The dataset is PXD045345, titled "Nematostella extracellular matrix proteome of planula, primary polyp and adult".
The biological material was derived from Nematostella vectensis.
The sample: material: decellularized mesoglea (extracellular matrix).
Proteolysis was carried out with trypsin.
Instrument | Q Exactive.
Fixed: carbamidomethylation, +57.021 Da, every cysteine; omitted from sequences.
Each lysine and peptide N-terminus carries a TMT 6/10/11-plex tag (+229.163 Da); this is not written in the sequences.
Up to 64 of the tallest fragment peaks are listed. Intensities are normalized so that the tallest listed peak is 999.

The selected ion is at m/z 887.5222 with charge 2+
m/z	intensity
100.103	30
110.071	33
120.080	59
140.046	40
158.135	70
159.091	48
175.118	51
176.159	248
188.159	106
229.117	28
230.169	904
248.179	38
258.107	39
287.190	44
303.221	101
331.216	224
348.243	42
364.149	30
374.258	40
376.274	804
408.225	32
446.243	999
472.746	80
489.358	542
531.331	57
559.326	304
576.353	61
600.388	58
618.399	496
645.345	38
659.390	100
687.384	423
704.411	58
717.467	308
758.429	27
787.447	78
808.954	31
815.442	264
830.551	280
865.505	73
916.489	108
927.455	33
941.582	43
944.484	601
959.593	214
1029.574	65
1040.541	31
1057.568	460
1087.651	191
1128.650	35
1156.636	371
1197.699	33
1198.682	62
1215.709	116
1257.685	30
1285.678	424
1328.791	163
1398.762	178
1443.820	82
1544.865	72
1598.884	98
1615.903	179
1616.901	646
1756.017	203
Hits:
1) TDLQQELVEIK [high, 99%]
Modified residues: only the fixed ones; Calculated monoisotopic mass: 1773.0290 Da; Precursor mass error: +0.5 ppm; Intensity explained: 79%; Backbone bonds with an ion: 10 of 10; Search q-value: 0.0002; Stretches of unproven order: none
What each peak is: 229.12 DL internal, 230.17 tag ion, 258.11 QE internal, 303.22 a1, 331.22 b1, 376.27 y1, 446.24 b2, 489.36 y2, 531.33 a3, 559.33 b3, 600.39 y3-H2O, 618.40 y3, 659.39 a4, 687.38 b4, 717.47 y4, 787.45 a5, 815.44 b5, 830.55 y5, 916.49 a6, 927.46 b6-NH3, 941.58 y6-H2O, 944.48 b6, 959.59 y6, 1029.57 a7, 1040.54 b7-NH3, 1057.57 b7, 1087.65 y7, 1156.64 b8, 1197.70 y8-H2O, 1198.68 y8-NH3, 1215.71 y8, 1257.69 a9, 1285.68 b9, 1328.79 y9, 1398.76 b10, 1443.82 y10